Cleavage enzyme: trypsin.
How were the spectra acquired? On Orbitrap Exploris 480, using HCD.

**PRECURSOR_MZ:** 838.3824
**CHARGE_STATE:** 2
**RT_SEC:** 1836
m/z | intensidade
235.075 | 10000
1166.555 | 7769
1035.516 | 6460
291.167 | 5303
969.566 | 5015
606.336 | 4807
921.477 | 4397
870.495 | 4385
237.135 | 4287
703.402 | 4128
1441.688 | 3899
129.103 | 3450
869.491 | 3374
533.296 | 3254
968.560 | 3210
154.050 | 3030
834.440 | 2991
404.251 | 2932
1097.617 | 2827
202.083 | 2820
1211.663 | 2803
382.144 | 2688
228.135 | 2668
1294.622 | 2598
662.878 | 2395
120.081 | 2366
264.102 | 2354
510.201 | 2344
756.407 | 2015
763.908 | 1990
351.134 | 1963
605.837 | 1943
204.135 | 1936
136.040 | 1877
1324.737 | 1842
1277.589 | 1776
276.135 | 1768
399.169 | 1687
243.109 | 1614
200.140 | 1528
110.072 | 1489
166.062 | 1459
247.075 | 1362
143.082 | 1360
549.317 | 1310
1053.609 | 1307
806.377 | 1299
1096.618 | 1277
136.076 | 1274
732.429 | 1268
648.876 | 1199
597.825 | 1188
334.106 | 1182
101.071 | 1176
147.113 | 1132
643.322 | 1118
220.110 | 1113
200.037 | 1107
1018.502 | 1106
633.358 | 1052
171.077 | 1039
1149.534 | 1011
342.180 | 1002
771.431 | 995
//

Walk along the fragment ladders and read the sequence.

Precursor at m/z 838.3824 and 2+, hence neutral mass 1674.750 Da.

y ions, from the C-terminus, starting at water plus a proton (19.018):
y1 147.113: +128.095 = K
y2 204.135: +57.022 = G
y3 291.167: +87.032 = S
y4 404.251: +113.084 = L/I
y5 533.296: +129.045 = E
y7 703.402: +170.106 = a mass that would fit A + V, or G + L/I
y8 834.440: +131.038 = M
y9 921.477: +87.037 = S
y10 1035.516: +114.039 = N
y11 1166.555: +131.039 = M
y12 1294.622: +128.067 = Q
y13 1441.688: +147.066 = F
Last y ion to MH+: 234.07 = a mass that would fit C + M, or M(+15.99) + S

b ions: N-terminus first, starting mass one proton (1.007):
b2 235.075: +234.068 = a mass that would fit C + M, or M(+15.99) + S
b3 382.144: +147.069 = F
b4 510.201: +128.057 = Q

Result: {234.068}FQMNSM{170.106}ELSGK, incomplete where a mass is shown. Any L could be I.

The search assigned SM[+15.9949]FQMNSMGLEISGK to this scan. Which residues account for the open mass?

234.068 Da is SM[+15.9949], whose residues add up to 234.067.
170.106 Da is GL, whose residues add up to 170.106.
Whole peptide: calculated 1674.742 Da, measured 1674.750.

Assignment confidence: 99%
Annotated peaks: y1 147.113; y2 204.135; y3 291.167; y4 404.251; y5 533.296; y7 703.402; y8 834.440; y9 921.477; y10 1035.516; y11 1166.555; y12 1294.622; y13 1441.688; b2 235.075; b3 382.144; b4 510.201; y1-H2O 129.103; y11-NH3 1149.534; y12-NH3 1277.589; b2-CH4SO 171.077; p-CH4SO(2+) 806.377; internal NS 202.083; internal FQ 276.135; imm(Q) 101.071; imm(F) 120.081